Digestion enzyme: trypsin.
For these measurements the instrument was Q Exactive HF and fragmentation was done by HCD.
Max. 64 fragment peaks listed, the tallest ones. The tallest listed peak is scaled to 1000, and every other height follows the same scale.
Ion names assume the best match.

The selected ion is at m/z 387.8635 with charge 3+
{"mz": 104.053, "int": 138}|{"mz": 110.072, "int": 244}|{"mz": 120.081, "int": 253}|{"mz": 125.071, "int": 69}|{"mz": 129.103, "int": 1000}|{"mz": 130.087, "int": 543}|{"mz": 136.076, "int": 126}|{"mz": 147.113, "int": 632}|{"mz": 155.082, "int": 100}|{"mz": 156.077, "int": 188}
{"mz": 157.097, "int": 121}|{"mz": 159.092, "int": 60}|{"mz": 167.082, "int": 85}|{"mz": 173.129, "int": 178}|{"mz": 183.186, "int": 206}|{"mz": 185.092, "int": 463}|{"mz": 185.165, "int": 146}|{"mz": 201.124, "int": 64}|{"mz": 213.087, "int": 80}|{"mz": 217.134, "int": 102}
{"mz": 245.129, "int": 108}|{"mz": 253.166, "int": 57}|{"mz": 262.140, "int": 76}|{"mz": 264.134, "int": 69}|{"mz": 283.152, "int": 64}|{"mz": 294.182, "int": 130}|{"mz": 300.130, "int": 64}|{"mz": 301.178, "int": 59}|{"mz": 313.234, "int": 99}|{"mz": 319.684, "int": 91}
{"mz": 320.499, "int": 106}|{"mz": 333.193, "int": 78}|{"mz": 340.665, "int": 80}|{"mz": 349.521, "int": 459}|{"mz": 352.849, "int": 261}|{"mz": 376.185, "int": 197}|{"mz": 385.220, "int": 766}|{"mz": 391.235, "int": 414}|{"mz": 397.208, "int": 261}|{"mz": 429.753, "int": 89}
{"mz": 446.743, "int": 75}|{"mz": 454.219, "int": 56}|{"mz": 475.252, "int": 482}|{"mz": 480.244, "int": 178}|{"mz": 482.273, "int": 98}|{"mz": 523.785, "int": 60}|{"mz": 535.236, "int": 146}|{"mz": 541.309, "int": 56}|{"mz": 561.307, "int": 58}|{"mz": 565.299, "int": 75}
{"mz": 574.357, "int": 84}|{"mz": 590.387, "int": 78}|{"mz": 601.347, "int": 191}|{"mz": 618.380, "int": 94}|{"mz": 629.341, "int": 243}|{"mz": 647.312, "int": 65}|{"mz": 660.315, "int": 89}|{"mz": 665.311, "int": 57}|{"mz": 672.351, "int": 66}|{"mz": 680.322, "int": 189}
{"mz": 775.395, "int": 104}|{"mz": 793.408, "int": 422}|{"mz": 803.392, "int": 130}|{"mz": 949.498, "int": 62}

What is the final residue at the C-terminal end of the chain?
Lysine (K).

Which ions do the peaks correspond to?
147.113 (y1); 565.299 (y4); 283.152 (y4²⁺); 680.322 (y5); 340.665 (y5²⁺); 793.408 (y6); 397.208 (y6²⁺); 446.743 (y7²⁺); 949.498 (y8); 475.252 (y8²⁺); 349.521 (y9³⁺); 213.087 (b2); 129.103 (y1-H2O); 130.087 (y1-NH3); 775.395 (y6-H2O); 185.092 (a2); 385.220 (LDR internal); 104.053 (immonium M)

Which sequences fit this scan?
#1 DPGVLDRMMK, 99%